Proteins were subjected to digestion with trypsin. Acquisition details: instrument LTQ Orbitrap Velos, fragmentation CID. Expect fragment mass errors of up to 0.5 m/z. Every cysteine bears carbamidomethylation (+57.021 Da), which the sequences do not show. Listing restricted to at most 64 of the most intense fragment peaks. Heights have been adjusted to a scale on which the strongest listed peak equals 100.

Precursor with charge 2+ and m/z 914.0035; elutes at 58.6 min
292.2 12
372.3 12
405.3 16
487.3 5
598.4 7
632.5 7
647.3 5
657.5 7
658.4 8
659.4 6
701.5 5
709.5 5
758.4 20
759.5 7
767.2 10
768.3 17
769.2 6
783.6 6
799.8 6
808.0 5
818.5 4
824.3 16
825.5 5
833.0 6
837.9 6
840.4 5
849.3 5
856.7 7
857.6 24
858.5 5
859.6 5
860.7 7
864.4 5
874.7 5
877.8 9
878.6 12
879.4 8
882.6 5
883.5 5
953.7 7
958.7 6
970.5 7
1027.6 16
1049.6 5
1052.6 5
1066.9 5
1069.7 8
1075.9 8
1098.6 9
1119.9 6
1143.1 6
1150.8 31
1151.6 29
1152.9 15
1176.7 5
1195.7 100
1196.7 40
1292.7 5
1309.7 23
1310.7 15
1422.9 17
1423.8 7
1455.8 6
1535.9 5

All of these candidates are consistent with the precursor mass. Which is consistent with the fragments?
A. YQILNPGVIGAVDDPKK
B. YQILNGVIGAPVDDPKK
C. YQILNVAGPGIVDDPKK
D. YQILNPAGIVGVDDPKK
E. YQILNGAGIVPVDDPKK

D, which is YQILNPAGIVGVDDPKK. The number of matched b and y ions is 14 for A, 14 for B, 14 for C, 19 for D and 13 for E.

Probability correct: 99%
Explained peaks: 372.3 -> y_3, 487.3 -> y_4, 758.4 -> y_7, 1027.6 -> y_10, 1098.6 -> y_11, 1195.7 -> y_12, 598.4 -> y_12²⁺, 1309.7 -> y_13, 1422.9 -> y_14, 1535.9 -> y_15, 768.3 -> y_15²⁺, 292.2 -> b_2, 405.3 -> b_3, 632.5 -> b_5, 1069.7 -> b_10, 1455.8 -> b_14, 1292.7 -> y_13-NH3, 783.6 -> b_7-NH3, 1052.6 -> b_10-NH3, 857.6 -> y_8 or b_8, 759.5 -> y_7 iso1, 1196.7 -> y_12 iso1, 1310.7 -> y_13 iso1, 1423.8 -> y_14 iso1